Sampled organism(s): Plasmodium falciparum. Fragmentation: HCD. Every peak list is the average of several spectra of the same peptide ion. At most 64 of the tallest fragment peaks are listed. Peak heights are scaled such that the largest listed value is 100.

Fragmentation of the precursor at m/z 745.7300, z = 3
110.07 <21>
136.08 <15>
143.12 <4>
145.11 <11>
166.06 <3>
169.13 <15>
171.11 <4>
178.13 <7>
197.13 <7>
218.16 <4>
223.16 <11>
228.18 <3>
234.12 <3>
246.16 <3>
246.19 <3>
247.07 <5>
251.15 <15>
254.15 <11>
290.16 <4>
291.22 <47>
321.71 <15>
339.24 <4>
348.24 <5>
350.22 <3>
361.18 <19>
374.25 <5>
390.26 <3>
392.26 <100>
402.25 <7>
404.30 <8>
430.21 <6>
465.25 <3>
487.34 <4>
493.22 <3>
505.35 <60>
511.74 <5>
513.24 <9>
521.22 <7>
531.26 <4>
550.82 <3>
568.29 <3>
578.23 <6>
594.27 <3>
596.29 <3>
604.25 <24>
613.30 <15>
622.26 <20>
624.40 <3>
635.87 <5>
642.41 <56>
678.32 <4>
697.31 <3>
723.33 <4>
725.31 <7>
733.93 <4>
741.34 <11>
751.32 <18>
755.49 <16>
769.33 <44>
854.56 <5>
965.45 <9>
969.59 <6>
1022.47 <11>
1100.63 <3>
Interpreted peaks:
291.22: y1+ +K[iTRAQ4plex]
392.26: y2+ +T
505.35: y3+ +I
642.41: y4+ +H
321.71: y4++
755.49: y5+ +I
854.56: y6+ +V
969.59: y7+ +D
1100.63: y8+ +M
550.82: y8++
635.87: y10++ +GL
733.93: y12++ +PV
246.16: b1+ +[iTRAQ4plex]-T
361.18: b2+ +D
521.22: b3+ +C[Carbamidomethyl]
622.26: b4+ +T
769.33: b5+ +F
965.45: b7+ +PV
1022.47: b8+ +G
374.25: y2-H2O+
487.34: y3-H2O+
624.40: y4-H2O+
604.25: b4-H2O+
751.32: b5-H2O+
218.16: a1+
493.22: a3+
594.27: a4+
741.34: a5+
143.12: int. GL-CO
169.13: int. PV-CO
171.11: int. GL
197.13: int. PV
223.16: int. IH-CO
247.07: int. MD
251.15: int. IH
254.15: int. PVG
350.22: int. VIH
465.25: int. DVIH
613.30: int. PVGLMD
110.07: H immonium
145.11: tag ion
Best match: [iTRAQ4plex]-TDC[Carbamidomethyl]TFPVGLMDVIHITK[iTRAQ4plex] (0.99)
Calculated monoisotopic mass: 2234.1683 Da
Matched intensity: 84%
Cleavages seen: 15 of 16
Order taken from the database: P6-V7